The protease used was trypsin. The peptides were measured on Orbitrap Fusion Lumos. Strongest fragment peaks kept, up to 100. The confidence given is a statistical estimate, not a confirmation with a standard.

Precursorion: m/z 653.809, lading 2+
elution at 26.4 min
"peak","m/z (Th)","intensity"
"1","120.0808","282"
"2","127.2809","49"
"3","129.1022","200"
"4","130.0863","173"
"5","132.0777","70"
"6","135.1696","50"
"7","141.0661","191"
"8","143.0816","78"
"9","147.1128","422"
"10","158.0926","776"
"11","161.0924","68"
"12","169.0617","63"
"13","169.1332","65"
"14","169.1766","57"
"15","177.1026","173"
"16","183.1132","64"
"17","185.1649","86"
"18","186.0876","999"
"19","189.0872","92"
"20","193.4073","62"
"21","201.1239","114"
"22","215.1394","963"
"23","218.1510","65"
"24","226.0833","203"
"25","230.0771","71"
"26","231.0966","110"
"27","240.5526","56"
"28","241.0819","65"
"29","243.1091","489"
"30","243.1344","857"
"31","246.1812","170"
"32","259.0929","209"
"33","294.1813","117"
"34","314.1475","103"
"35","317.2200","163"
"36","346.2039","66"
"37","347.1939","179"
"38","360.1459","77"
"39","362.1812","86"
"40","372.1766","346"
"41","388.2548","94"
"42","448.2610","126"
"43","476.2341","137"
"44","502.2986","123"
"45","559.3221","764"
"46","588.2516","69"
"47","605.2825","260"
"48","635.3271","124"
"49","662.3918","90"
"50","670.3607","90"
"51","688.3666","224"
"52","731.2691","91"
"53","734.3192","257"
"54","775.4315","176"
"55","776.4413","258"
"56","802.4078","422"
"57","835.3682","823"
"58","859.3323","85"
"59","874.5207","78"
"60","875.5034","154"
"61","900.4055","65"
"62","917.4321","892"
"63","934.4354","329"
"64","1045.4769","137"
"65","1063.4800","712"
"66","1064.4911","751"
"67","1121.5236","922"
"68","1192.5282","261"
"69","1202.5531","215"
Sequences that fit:
1) NAGFDNEGGGAAVK, probability 99%
Chemical formula: C54H83N17O21 | Calculated mass: 1305.5949 Da | Share of listed intensity explained: 45% | Bonds covered: 11 of 13
What each peak is: 147.11 is y1; 246.18 is y2; 317.22 is y3; 388.25 is y4; 502.30 is y6; 559.32 is y7; 688.37 is y8; 802.41 is y9; 917.43 is y10; 1121.52 is y12; 186.09 is b2; 243.11 is b3; 129.10 is y1-H2O; 130.09 is y1-NH3; 900.41 is y10-NH3; 169.06 is b2-NH3; 226.08 is b3-NH3; 731.27 is b7-NH3; 158.09 is a2; 143.08 is internal AA; 230.08 is internal DN; 120.08 is imm(F)